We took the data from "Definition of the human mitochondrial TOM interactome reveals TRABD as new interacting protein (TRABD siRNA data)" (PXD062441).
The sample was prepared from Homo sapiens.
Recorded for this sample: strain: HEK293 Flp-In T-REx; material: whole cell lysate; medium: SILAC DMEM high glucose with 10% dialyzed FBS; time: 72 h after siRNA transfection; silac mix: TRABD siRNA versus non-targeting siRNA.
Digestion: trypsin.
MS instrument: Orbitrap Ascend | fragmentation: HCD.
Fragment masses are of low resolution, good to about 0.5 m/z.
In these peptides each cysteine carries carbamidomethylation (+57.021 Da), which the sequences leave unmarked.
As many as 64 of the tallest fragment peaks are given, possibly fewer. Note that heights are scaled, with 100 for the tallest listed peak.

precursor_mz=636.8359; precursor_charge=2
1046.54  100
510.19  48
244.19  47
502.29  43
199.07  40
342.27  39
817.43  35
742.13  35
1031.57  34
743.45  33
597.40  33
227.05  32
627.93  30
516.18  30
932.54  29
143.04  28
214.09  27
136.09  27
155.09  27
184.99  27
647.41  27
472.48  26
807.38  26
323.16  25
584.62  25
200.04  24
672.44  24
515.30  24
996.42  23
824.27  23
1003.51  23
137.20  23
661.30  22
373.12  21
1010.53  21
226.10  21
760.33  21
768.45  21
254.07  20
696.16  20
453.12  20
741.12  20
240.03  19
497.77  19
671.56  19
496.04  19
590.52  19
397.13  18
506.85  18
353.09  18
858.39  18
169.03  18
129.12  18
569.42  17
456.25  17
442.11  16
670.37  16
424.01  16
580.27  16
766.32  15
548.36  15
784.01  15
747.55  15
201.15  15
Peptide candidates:
#1 LLSTDAEAVSTR(+10) | 99%
Chemical formula: C46[13C]6H91N11[15N]4O21 | Calculated mass: 1271.6597 Da | Matched intensity: 24% | Cleavages seen: 7 of 11 | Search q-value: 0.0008 | Protein's organism: Homo sapiens | Observed mass: 1271.657 Da | Stretches of unproven order: S3-T4, E7-A8, S10-T11
Peak identities:
y1	184.99
a2	199.07
b2	227.05
y3	373.12
y4	472.48
a5	502.29
p-H2O++	627.93
y6	672.44
y7	743.45
y8	858.39
y10	1046.54